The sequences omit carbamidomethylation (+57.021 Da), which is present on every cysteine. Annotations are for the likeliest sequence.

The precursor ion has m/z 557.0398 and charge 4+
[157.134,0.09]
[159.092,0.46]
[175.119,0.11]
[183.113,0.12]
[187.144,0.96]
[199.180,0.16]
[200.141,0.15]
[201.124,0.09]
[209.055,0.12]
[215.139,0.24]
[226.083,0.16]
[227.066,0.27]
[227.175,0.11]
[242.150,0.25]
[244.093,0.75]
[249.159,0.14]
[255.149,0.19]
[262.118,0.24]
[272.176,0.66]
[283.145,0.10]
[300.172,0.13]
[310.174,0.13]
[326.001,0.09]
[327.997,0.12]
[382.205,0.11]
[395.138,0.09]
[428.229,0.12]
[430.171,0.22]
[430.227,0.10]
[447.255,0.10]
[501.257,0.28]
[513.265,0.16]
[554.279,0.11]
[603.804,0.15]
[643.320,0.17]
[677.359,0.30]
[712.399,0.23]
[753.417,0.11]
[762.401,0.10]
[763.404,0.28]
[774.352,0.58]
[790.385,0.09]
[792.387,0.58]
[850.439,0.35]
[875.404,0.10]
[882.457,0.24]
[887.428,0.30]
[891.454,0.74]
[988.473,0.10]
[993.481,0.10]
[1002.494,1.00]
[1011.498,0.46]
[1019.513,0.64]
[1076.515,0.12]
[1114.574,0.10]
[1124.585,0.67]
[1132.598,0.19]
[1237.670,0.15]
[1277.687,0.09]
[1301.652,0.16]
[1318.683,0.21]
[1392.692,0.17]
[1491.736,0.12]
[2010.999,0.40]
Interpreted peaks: 187.144 [a2], 215.139 [b2], 244.093 [int(GDA)], 310.174 [y2], 554.279 [y9-NH3²⁺], 753.417 [y6], 875.404 [b8], 882.457 [y7], 988.473 [b9], 993.481 [y8-H2O], 1011.498 [y8], 1124.585 [y9], 1237.670 [y10], 2010.999 [y17]
Top hit: TLCEKGDALILEETDKVYK
ID confidence: probable
Chemical formula: C97H161N23O34S | Cleavages seen: 8 of 18 | Protein match: Peptidase M24 domain-containing protein (NEMVEDRAFT_v1g171629, A7SKM1) | Protein positions: 51-69 | Measured neutral mass: 2224.130 Da

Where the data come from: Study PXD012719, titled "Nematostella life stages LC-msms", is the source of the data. The sample comes from Nematostella vectensis. Cleavage enzyme: trypsin. Data were collected on Q Exactive. The software merged each recognised isotope cluster into one peak at charge 1.